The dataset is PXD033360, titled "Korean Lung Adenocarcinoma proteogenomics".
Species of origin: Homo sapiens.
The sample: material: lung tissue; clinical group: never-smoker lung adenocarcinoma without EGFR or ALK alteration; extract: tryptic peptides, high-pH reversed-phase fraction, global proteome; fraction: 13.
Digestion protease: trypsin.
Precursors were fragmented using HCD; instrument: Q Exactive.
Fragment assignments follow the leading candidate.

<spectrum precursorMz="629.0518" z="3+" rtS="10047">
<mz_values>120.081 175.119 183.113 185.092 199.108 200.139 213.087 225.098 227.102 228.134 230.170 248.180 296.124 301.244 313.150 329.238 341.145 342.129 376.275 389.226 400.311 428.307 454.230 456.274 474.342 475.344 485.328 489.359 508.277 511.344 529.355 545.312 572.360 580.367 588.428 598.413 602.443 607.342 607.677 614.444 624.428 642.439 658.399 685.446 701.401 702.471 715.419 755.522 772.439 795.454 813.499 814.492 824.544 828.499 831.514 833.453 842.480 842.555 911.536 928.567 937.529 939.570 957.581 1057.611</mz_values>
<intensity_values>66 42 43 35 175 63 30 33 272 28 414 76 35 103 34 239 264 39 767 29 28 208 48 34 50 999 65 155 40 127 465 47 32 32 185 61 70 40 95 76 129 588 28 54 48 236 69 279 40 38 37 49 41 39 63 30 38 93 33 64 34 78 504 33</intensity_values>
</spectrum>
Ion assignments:
| m/z | ion |
|---|---|
| 185.092 | int DP-CO |
| 199.108 | int PE-CO |
| 200.139 | int NI-CO |
| 213.087 | int DP |
| 227.102 | int PE |
| 228.134 | int NI |
| 230.170 | cleaved tag |
| 301.244 | a1 |
| 329.238 | b1 |
| 341.145 | int PEN |
| 342.129 | int DPE |
| 376.275 | y1 |
| 400.311 | a2 |
| 428.307 | b2 |
| 454.230 | int PENI |
| 456.274 | y6-NH3(2+) |
| 475.344 | y2 |
| 511.344 | b3-H2O |
| 529.355 | b3 |
| 588.428 | y3 |
| 614.444 | a4 |
| 624.428 | b4-H2O |
| 642.439 | b4 |
| 685.446 | y4-NH3 |
| 702.471 | y4 |
| 755.522 | b5 |
| 813.499 | y5-H2O |
| 814.492 | y5-NH3 |
| 824.544 | b6-H2O |
| 831.514 | y5 |
| 842.555 | b6 |
| 911.536 | y6-NH3 |
| 928.567 | y6 |
| 939.570 | b7-H2O |
| 957.581 | b7 |
Potential peptides:
#1 (tmt)-VVTLLSDPENIVK(tmt)	0.99
PTMs: a TMT 6/10/11-plex tag on the N-terminus and a TMT 6/10/11-plex tag on K13; Matched intensity: 83%; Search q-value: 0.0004; Organism: Homo sapiens; Neutral mass: 1884.134 Da; Stretches of unproven order: none